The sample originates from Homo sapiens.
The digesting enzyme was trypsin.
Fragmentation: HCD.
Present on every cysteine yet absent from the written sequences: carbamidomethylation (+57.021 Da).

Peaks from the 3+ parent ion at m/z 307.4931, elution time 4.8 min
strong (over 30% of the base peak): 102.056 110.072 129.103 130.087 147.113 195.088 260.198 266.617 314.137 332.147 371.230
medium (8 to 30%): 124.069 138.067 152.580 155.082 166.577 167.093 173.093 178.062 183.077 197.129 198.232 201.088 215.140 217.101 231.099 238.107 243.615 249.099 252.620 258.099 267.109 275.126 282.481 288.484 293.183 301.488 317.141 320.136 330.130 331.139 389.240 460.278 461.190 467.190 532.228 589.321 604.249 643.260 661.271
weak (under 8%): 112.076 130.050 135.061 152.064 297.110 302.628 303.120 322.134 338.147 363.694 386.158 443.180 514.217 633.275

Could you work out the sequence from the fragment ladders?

The 3+ precursor at m/z 307.4931 corresponds to a neutral mass of 919.457 Da.

Take water plus a proton (19.018) as the start and read the y series from the C-terminus:
y1 147.113: +128.095 = K
y2 260.198: +113.085 = L/I
y3 389.240: +129.042 = E
y4 460.278: +71.038 = A
y5 589.321: +129.043 = E
From the last y ion up to MH+: 331.14 = a stretch that the mass alone does not identify

b series, N-terminal residue first, counted from a proton (1.007):
b2 195.088: +194.081 = a gap (could be G + H, in either order)
b3 332.147: +137.059 = H
b4 461.190: +129.043 = E
b5 532.228: +71.038 = A
b6 661.271: +129.043 = E
Last b ion to whole peptide (MH+, less water): 241.18 = a gap (could be K + L/I, in either order)

These singly charged ions give only part of the sequence: <gap 194.081>HEAELK. L is written for L/I.

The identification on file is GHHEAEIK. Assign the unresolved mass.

194.081 Da is GH, whose residues add up to 194.080.
Whole peptide: calculated 919.451 Da, measured 919.457.

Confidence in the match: 0.99
Labelled peaks:
102.056 E immonium
110.072 H immonium
129.103 y1-H2O
130.087 y1-NH3
147.113 y1
166.577 b3++
167.093 a2
173.093 int EA-CO
183.077 int EA-H2O
195.088 b2
201.088 int EA
231.099 b4++
249.099 int HE-H2O
260.198 y2
266.617 b5++
267.109 int HE
275.126 int HH
288.484 y7+++
301.488 precursor-H2O+++
314.137 b3-H2O
320.136 int HEA-H2O
322.134 b6-H2O++
330.130 int EAE
331.139 b6++
332.147 b3
338.147 int HEA
363.694 y6++
371.230 y3-H2O
389.240 y3
443.180 b4-H2O
460.278 y4
461.190 b4
467.190 int HEAE
514.217 b5-H2O
532.228 b5
589.321 y5
633.275 a6
643.260 b6-H2O
661.271 b6